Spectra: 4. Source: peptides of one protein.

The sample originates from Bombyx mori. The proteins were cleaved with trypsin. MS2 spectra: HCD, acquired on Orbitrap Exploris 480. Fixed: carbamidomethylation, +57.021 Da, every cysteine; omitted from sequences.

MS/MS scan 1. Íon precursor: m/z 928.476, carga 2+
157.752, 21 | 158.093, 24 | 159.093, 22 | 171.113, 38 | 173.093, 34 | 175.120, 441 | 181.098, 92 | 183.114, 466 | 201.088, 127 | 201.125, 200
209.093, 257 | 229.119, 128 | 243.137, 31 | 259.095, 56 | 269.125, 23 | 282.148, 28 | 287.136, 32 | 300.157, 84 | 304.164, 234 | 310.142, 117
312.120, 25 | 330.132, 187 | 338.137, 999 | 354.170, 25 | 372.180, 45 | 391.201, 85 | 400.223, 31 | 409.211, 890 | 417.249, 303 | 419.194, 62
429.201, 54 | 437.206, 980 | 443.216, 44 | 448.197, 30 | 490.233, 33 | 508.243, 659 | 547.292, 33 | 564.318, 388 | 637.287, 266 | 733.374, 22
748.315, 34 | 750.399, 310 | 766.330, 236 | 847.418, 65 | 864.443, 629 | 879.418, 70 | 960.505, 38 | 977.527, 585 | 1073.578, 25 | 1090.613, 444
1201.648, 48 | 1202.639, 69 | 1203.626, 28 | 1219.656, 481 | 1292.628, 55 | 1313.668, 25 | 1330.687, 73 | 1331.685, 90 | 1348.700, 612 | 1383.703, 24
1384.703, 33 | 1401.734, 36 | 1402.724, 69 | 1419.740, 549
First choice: [Gln->pyro-Glu]-QPEVAEELLNWFLER, 90%
Annotated peaks: 158.093 [y1-NH3], 159.093 [immonium W], 171.113 [int. VA], 173.093 [int. AE-CO], 175.120 [y1], 181.098 [a2], 201.088 [int. AE], 201.125 [int. EV-CO], 209.093 [b2], 229.119 [int. EV], 243.137 [int. EL], 259.095 [int. EE], 282.148 [int. EVA-H2O], 287.136 [y2-NH3], 300.157 [int. EVA], 304.164 [y2], 310.142 [a3], 312.120 [int. AEE-H2O], 330.132 [int. AEE], 338.137 [b3], 354.170 [int. EEL-H2O], 372.180 [int. EEL], 400.223 [y3-NH3], 409.211 [a4], 417.249 [y3], 419.194 [b4-H2O], 429.201 [int. EVAE], 437.206 [b4], 443.216 [int. AEEL], 490.233 [b5-H2O], 508.243 [b5], 547.292 [y4-NH3], 564.318 [y4], 637.287 [b6], 733.374 [y5-NH3], 748.315 [b7-H2O], 750.399 [y5], 766.330 [b7], 847.418 [y6-NH3], 864.443 [y6], 879.418 [b8], 960.505 [y7-NH3], 977.527 [y7], 1073.578 [y8-NH3], 1090.613 [y8], 1201.648 [y9-H2O], 1202.639 [y9-NH3], 1219.656 [y9], 1292.628 [b11], 1330.687 [y10-H2O], 1331.685 [y10-H2O isotope], 1348.700 [y10], 1401.734 [y11-H2O], 1419.740 [y11]

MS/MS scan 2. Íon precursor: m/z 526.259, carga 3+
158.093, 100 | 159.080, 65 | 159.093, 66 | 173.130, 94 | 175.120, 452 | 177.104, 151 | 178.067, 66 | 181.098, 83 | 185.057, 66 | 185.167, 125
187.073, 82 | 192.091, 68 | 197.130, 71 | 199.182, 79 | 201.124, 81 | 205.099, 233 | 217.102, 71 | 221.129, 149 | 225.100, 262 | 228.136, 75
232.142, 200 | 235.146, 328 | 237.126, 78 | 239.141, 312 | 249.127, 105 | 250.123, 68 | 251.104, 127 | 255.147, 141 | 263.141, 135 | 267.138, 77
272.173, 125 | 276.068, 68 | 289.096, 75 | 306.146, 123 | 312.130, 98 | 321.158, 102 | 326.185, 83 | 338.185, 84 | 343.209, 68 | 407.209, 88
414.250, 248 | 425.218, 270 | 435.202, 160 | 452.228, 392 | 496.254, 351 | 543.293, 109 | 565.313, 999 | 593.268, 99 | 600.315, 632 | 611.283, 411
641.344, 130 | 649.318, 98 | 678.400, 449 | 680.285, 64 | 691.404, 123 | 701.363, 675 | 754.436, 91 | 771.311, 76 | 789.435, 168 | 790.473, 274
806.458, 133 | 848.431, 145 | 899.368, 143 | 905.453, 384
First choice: HSSLADCQIINYR, 99%
Annotated peaks: 158.093 [y1-NH3], 173.130 [int. SL-CO], 175.120 [y1], 187.073 [int. AD], 201.124 [int. SL], 225.100 [b2], 228.136 [int. IN], 276.068 [int. DC], 289.096 [int. CQ], 306.146 [b6++], 312.130 [b3], 321.158 [y2-NH3], 338.185 [y2], 407.209 [b4-H2O], 425.218 [b4], 435.202 [y3-NH3], 452.228 [y3], 496.254 [b5], 565.313 [y4], 593.268 [b6-H2O], 611.283 [b6], 678.400 [y5], 771.311 [b7], 789.435 [y6-NH3], 806.458 [y6], 899.368 [b8]

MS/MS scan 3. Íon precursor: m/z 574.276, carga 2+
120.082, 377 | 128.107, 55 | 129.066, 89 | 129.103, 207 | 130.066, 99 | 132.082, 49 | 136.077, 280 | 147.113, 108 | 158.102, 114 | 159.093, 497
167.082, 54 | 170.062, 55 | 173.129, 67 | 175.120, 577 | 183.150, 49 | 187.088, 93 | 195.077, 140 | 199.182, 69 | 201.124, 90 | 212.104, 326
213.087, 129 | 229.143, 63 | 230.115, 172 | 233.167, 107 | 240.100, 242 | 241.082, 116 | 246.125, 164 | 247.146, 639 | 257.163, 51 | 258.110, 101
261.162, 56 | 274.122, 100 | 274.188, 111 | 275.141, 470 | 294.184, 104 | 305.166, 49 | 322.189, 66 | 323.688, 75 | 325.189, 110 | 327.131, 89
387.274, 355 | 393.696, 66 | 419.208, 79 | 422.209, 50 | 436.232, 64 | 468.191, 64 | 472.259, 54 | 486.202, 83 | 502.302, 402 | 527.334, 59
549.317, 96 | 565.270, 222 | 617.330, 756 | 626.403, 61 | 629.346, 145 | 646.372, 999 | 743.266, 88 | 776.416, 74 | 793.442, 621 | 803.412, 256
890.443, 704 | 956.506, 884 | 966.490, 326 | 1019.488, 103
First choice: QESWDDLVR, 99%
Annotated peaks: 159.093 [immonium W], 175.120 [y1], 230.115 [a2], 240.100 [b2-H2O], 241.082 [b2-NH3], 257.163 [y2-NH3], 258.110 [b2], 274.188 [y2], 327.131 [b3-H2O], 387.274 [y3], 393.696 [y6-NH3++], 502.302 [y4], 565.270 [p-H2O++], 617.330 [y5], 743.266 [b6-H2O], 803.412 [y6], 890.443 [y7], 1019.488 [y8]

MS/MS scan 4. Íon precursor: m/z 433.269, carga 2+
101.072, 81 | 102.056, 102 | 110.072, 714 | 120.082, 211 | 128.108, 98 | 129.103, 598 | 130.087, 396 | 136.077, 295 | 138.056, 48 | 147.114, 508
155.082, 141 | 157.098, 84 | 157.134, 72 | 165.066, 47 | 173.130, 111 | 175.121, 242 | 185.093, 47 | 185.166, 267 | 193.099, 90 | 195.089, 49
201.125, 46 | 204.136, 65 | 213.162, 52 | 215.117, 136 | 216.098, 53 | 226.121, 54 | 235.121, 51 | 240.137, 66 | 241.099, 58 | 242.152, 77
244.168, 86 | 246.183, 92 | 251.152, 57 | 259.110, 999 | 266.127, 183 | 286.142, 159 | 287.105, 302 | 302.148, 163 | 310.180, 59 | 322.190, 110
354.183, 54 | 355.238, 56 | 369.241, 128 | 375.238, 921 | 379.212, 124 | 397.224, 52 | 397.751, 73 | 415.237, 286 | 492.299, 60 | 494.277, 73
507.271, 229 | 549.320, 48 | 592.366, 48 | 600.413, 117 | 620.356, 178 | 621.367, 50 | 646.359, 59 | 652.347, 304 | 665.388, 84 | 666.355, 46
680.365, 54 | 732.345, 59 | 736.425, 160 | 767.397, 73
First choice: AGHLQLVK, 99%
Annotated peaks: 101.072 [a2], 110.072 [immonium H], 129.103 [y1-H2O], 130.087 [y1-NH3], 147.114 [y1], 244.168 [y4++], 246.183 [y2], 266.127 [b3], 355.238 [int. LQL], 369.241 [y6++], 379.212 [b4], 397.751 [y7++], 492.299 [int. HLQL], 507.271 [b5], 600.413 [y5], 620.356 [b6]

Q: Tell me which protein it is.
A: Clathrin heavy chain (100233163, B7XFU6).